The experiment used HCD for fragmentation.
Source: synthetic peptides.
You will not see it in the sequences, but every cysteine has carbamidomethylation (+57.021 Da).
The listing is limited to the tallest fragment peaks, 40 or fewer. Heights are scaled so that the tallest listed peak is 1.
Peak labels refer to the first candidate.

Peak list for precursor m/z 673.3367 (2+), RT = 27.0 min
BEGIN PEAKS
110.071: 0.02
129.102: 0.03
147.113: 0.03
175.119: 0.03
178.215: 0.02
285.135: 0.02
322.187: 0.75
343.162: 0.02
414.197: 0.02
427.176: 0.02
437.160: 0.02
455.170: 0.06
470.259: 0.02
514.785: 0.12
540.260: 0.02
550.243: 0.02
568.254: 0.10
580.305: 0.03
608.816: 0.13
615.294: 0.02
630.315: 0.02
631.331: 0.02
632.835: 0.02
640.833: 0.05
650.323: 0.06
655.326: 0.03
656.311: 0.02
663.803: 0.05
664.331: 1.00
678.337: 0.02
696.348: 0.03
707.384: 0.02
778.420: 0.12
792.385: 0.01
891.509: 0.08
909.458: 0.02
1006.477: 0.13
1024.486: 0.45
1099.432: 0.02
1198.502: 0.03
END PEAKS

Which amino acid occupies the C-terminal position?
Residue: arginine (R).

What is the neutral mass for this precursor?
Mass (neutral) 1344.659 Da, computed as (m/z − 1.00728) × 2.

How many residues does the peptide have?
11 residues in total.

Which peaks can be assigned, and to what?
  175.119 y1 +R
  322.187 y2 +F
  650.323 y5 +NVD
  778.420 y6 +K
  891.509 y7 +L
  514.785 y8^2 +H
  580.305 y9^2 +M
  608.816 y10^2 +G
  455.170 b4
  568.254 b5 +L
  696.348 b6 +K
  909.458 b8 +NV
  1024.486 b9 +D
  437.160 b4-H2O
  550.243 b5-H2O
  678.337 b6-H2O
  792.385 b7-H2O
  1006.477 b9-H2O
  427.176 a4
  540.260 a5
  664.331 prec-H2O^2
  110.071 imm. H

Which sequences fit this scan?
1. EGMHLKNVDFR [99%]

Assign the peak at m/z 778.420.
The peak at m/z 778.420 is assigned to y6, which represents the last 6 residues (KNVDFR), charge 1+.

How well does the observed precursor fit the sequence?
The m/z calculates to 673.3377, so the error is -1.5 ppm.

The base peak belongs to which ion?
The peak at m/z 664.331 belongs to prec-H2O^2, i.e. the whole peptide after loss of water.